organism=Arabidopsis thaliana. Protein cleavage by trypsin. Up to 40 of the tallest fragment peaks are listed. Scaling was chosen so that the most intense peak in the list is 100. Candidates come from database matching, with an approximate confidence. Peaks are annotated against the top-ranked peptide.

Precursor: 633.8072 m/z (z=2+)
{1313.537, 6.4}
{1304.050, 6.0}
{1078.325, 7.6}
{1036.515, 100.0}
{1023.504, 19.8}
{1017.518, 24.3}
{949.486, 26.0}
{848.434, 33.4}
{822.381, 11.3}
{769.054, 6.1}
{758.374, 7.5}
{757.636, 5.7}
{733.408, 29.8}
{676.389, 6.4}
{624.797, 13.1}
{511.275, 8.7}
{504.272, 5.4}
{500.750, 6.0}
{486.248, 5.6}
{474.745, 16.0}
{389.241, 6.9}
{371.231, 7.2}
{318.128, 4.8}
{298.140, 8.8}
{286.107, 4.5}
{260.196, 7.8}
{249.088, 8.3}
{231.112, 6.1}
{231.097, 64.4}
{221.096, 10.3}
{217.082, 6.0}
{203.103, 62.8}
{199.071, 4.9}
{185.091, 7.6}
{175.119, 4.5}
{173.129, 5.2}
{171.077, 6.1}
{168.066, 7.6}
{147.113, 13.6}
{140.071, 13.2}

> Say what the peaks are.
y_1 = 147.113 | int ES-18 = 199.071 | a_2 = 203.103 | int ES = 217.082 | b_2 = 231.097 | y_2 = 260.196 | b_3 = 318.128 | y_3-18 = 371.231 | y_3 = 389.241 | p-18^2+ = 624.797 | y_6 = 676.389 | y_7 = 733.408 | y_8 = 848.434 | y_9 = 949.486 | y_10 = 1036.515

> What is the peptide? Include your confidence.
TESTDGSSIEIK
Match confidence: 99%

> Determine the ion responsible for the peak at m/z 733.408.
That's y_7 at m/z 733.408, in other words the last 7 residues (GSSIEIK), charge 1+.

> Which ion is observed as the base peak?
For m/z 1036.515, the assignment is y_10: the last 10 residues (STDGSSIEIK), charge 1+.

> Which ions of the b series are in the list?
b2 and b3.

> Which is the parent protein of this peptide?
Probable alpha,alpha-trehalose-phosphate synthase [UDP-forming] 7 (TPS7, Q9LMI0), residues 687 to 698.